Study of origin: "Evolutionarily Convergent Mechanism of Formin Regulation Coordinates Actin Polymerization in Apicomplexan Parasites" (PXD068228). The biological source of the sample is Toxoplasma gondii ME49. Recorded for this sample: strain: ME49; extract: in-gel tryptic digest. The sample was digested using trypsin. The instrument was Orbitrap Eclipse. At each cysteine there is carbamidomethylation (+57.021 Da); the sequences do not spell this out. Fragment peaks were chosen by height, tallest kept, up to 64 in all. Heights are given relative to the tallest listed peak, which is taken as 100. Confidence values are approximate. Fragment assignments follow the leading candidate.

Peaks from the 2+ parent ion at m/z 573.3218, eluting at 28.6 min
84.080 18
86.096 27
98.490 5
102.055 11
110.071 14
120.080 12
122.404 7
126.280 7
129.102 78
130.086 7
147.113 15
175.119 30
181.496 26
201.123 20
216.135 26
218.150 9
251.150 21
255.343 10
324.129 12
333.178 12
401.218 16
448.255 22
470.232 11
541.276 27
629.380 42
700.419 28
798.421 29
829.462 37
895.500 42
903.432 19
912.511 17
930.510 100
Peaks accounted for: [(175.119, "y1 +R"), (629.380, "y5"), (700.419, "y6 +A"), (829.462, "y7 +E"), (930.510, "y8 +T"), (216.135, "b2 +SK"), (84.080, "immonium K-NH3"), (86.096, "immonium L/I"), (102.055, "immonium E")]
Assignment: SKTEAPMILR (confidence 99%)
PTMs: none
Elemental formula: C49H88N14O15S
Calculated monoisotopic mass: 1144.6274 Da
Precursor error: +1.4 ppm
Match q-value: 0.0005
Species: Toxoplasma gondii
Measured neutral mass: 1144.629 Da
Order not shown by the fragments: S1-K2, P6-L9